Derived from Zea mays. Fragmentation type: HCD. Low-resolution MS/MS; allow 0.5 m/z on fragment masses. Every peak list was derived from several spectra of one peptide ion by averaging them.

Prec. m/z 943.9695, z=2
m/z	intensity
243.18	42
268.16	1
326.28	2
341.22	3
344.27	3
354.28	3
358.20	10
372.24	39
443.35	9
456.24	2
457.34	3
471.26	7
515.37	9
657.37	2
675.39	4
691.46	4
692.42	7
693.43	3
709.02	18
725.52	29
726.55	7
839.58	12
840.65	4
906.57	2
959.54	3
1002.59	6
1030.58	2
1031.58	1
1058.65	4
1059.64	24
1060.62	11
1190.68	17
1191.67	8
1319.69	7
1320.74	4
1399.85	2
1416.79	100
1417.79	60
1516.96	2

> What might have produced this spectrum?
LEEVPEMGYNPLGVPSR, probability 0.99

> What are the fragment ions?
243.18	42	b(2)+
268.16	1	n/a
326.28	2	n/a
341.22	3	y(3)-H2O+
344.27	3	a(3)+
354.28	3	b(3)-H2O+
358.20	10	n/a
372.24	39	b(3)+
443.35	9	a(4)+
456.24	2	n/a
457.34	3	n/a
471.26	7	b(4)+
515.37	9	y(5)+
657.37	2	n/a
675.39	4	n/a
691.46	4	n/a
692.42	7	n/a
693.43	3	n/a
709.02	18	y(13)++
725.52	29	y(7)+
726.55	7	y(7)+ isotope
839.58	12	y(8)+
840.65	4	y(8)+ isotope
906.57	2	n/a
959.54	3	n/a
1002.59	6	y(9)+
1030.58	2	b(9)-H2O+
1031.58	1	b(9)-H2O+ isotope
1058.65	4	n/a
1059.64	24	y(10)+
1060.62	11	y(10)+ isotope
1190.68	17	y(11)+
1191.67	8	y(11)+ isotope
1319.69	7	y(12)+
1320.74	4	y(12)+ isotope
1399.85	2	y(13)-NH3+
1416.79	100	y(13)+
1417.79	60	y(13)+ isotope
1516.96	2	n/a

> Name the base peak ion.
Identity of m/z 1416.79: y(13)+ - the last 13 residues (PEMGYNPLGVPSR), charge 1+.